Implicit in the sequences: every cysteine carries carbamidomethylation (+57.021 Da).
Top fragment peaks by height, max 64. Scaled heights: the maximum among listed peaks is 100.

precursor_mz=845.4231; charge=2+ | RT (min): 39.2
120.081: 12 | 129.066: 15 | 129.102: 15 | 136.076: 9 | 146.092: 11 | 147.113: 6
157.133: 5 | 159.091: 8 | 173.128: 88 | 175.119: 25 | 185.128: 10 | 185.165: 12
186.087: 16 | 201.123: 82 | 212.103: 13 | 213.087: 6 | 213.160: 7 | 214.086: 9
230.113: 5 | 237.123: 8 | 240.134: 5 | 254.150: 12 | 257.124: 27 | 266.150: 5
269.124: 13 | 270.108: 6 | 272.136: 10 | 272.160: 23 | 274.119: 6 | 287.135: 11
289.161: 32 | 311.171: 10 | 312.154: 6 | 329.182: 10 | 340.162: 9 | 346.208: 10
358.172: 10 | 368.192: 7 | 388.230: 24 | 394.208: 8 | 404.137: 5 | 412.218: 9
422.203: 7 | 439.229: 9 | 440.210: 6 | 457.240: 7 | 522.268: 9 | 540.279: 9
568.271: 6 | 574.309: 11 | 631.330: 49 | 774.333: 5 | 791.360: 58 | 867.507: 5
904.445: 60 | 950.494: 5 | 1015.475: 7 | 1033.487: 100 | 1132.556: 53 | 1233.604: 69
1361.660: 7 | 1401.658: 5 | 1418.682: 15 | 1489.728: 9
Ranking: {"SLAGQTVELCGWVNR": 0.99}
Formula: C72H116N22O23S | Mass error: +0.7 ppm | Share of listed intensity explained: 83% | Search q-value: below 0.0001 | From protein: Aspartate--tRNA ligase (aspS, B6EGJ1) | Protein positions: 12-26
Peak labels: y1 at 175.119; y2 at 289.161; y3 at 388.230; y4 at 574.309; y5 at 631.330; y6 at 791.360; y7 at 904.445; y8 at 1033.487; y9 at 1132.556; y10 at 1233.604; y11 at 1361.660; y12 at 1418.682; y13 at 1489.728; b2 at 201.123; b3 at 272.160; b4 at 329.182; b5 at 457.240; y2-NH3 at 272.136; y6-NH3 at 774.333; y8-H2O at 1015.475; b3-H2O at 254.150; b4-H2O at 311.171; b5-H2O at 439.229; b5-NH3 at 440.210; b6-H2O at 540.279; a2 at 173.128; int AG at 129.066; int LA-CO at 157.133; int LA at 185.128; int GQ at 186.087; int QT-H2O at 212.103; int QT at 230.113; int AGQ at 257.124; int GQT-H2O at 269.124; int LC at 274.119; int GQT at 287.135; int AGQT at 358.172; int CGW at 404.137; Imm-W at 159.091

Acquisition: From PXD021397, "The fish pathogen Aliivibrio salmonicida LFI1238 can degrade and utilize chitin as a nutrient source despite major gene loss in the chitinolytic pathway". The sample originates from Aliivibrio salmonicida LFI1238. The study tests whether the fish pathogen Aliivibrio salmonicida LFI1238 can degrade and use chitin despite gene decay in its chitinolytic pathway. Proteomics was done on cultures grown on beta-chitin as the sole carbon source, split into supernatant, cell pellet and substrate-bound fractions, to detect the chitinase and lytic polysaccharide monooxygenases. Recorded for this sample: strain: LFI1238; medium: minimal medium with 1% beta-chitin as sole carbon source; time: mid-exponential phase. Enzymatic digestion was performed using trypsin. Tandem mass spectra were obtained on Q Exactive by means of HCD fragmentation.